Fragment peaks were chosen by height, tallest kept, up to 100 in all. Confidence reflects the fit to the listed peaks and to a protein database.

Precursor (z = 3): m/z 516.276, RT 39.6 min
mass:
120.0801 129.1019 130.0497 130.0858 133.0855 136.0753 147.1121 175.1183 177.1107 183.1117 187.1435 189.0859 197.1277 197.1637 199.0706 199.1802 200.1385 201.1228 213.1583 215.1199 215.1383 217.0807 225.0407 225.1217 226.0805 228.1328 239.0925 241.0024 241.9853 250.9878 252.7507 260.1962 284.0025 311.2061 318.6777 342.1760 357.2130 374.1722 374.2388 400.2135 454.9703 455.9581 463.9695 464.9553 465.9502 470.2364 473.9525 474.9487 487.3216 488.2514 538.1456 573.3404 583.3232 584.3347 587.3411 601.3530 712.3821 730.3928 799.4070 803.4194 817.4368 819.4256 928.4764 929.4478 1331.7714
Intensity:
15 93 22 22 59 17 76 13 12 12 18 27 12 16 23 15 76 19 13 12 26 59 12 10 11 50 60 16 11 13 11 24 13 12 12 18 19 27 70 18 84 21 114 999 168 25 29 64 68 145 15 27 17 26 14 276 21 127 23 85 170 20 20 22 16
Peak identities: y1-H2O at 129.10 | y1-NH3 at 130.09 | y1 at 147.11 | y2 at 260.20 | internal-NLN at 342.18 | y3-NH3 at 357.21 | internal-MEL at 374.17 | y3 at 374.24 | y7-H2O²⁺ at 400.21 | b4-H2O at 470.24 | y4 at 487.32 | b4 at 488.25 | b5-H2O at 583.32 | y5-NH3 at 584.33 | y7 at 817.44 | y8-H2O at 928.48 | y8-NH3 at 929.45
Suggested sequence: KVMELESENLNLK (secure, 99%)
Mods: none
Theoretical neutral mass: 1545.8072 Da
Organism: Homo sapiens
Measured neutral mass: 1545.806 Da
Residues whose order the peaks leave open: K1-E4, L5-E6, S7-N9

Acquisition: The analysed material came from Homo sapiens. Cleaved with trypsin. Dissociation method: HCD.